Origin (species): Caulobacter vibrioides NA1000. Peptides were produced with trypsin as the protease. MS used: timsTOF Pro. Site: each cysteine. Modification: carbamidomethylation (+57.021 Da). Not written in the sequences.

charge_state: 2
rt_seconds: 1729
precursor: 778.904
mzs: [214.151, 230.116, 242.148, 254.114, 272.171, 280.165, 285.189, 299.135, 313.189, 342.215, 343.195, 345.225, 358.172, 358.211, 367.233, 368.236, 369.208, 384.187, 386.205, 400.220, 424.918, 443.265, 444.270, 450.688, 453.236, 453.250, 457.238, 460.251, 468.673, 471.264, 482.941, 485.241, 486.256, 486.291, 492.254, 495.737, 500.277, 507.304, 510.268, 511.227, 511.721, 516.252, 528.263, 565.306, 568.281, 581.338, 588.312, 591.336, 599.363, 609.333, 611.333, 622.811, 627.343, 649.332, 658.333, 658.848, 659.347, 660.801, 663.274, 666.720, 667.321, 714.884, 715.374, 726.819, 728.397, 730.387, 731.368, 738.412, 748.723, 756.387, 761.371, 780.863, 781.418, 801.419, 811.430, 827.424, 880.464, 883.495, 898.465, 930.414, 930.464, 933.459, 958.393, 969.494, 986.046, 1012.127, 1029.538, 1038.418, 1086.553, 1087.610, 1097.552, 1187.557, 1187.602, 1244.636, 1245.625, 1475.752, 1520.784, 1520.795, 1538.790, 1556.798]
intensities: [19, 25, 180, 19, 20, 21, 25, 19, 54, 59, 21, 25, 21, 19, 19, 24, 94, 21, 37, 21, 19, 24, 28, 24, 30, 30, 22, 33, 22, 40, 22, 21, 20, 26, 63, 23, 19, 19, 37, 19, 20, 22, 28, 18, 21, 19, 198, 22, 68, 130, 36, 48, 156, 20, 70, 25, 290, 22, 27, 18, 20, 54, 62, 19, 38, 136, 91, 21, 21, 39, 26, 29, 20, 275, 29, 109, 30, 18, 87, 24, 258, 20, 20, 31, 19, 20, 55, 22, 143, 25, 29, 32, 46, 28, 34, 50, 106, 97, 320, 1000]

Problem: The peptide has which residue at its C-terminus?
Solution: The residue is arginine (R).

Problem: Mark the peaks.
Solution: 345.225 is y3, 460.251 is y4, 588.312 is y6, 659.347 is y7, 730.387 is y8, 801.419 is y9, 930.464 is y10, 1029.538 is y11, 1086.553 is y12, 1187.602 is y13, 1244.636 is y14, 622.811 is y14++, 658.333 is y15++, 714.884 is y16++, 242.148 is b3, 313.189 is b4, 471.264 is b6, 627.343 is b8, 756.387 is b9, 827.424 is b10, 898.465 is b11, 969.494 is b12, 1097.552 is b14, 649.332 is y15-H2O++, 453.250 is b6-H2O, 510.268 is b7-H2O, 609.333 is b8-H2O, 880.464 is b11-H2O, 214.151 is a3, 443.265 is a6, 728.397 is a9, 1556.798 is p, 343.195 is int LAGT

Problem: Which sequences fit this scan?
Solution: AGLAGTGVEAAAGADAVR
How sure: 0.99

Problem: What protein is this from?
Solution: 1-deoxy-D-xylulose 5-phosphate reductoisomerase (dxr, B8GWR7), residues 73 to 90.

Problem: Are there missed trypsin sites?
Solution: Zero missed sites.

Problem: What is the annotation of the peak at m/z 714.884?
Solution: You are looking at y16++ at m/z 714.884, which corresponds to the last 16 residues (LAGTGVEAAAGADAVR), charge 2+.